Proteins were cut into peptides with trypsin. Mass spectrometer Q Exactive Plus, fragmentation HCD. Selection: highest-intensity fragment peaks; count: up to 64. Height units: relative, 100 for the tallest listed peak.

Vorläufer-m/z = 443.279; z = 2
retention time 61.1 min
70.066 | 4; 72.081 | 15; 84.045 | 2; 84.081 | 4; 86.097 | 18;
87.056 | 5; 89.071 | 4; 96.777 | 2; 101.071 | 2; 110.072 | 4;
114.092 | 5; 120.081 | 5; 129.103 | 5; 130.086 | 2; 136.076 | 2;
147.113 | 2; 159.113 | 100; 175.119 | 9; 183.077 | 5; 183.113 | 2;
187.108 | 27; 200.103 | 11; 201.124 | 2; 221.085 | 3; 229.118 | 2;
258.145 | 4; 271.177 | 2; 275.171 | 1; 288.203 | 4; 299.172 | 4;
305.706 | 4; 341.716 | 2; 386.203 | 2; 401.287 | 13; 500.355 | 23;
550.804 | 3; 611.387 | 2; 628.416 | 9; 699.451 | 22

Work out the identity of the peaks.
| m/z | ion |
|---|---|
| 175.119 | y1 +R |
| 288.203 | y2 +L |
| 401.287 | y3 +I |
| 500.355 | y4 +V |
| 628.416 | y5 +Q |
| 699.451 | y6 +A |
| 187.108 | b2 +SV |
| 258.145 | b3 +A |
| 386.203 | b4 +Q |
| 271.177 | y2-NH3 |
| 611.387 | y5-NH3 |
| 341.716 | y6-NH3(2+) |
| 159.113 | a2 |
| 200.103 | AQ internal |
| 299.172 | VAQ internal |
| 72.081 | V immonium |
| 84.045 | Q-NH3 immonium |
| 86.097 | L/I immonium |
| 101.071 | Q immonium |

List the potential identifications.
SVAQVILR
Confidence: very strong

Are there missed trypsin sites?
No missed sites.

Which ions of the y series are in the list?
y1, y2, y3, y4, y5 and y6.

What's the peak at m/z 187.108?
mz=187.108; ion=b2; description=the first 2 residues (SV), charge 1+